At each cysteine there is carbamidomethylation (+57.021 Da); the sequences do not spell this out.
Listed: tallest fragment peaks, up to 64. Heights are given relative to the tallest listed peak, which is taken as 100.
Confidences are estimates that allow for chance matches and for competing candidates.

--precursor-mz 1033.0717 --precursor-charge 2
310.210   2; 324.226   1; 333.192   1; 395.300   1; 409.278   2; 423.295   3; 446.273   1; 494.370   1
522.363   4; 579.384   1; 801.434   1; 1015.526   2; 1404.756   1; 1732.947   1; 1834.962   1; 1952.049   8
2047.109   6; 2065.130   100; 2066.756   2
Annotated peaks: 324.23 b3, 333.19 y2, 395.30 a4, 423.30 b4, 446.27 y3, 494.37 a5, 522.36 b5, 579.38 b6, 1732.95 b16, 1952.05 y17, 2065.13 precursor
Call: IPIVVGGTNYYIESLLWK, probable
Modifications: none
Chemical formula: C100H153N21O26
Mass error: -0.3 ppm
Share of listed intensity explained: 88%
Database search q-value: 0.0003
From protein: tRNA dimethylallyltransferase (Trit1, Q80UN9)

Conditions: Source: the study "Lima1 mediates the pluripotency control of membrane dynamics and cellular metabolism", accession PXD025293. Species of origin: Mus musculus. The sample: treatment: proximity-dependent biotinylation of Lima1 interactors; extract: anti-biotin antibody enrichment of biotinylated peptides. The proteins had been digested by trypsin. The mass spectrometer used for acquisition was timsTOF Pro. Fragment m/z values are singly charged equivalents where a charge could be assigned, and as recorded otherwise.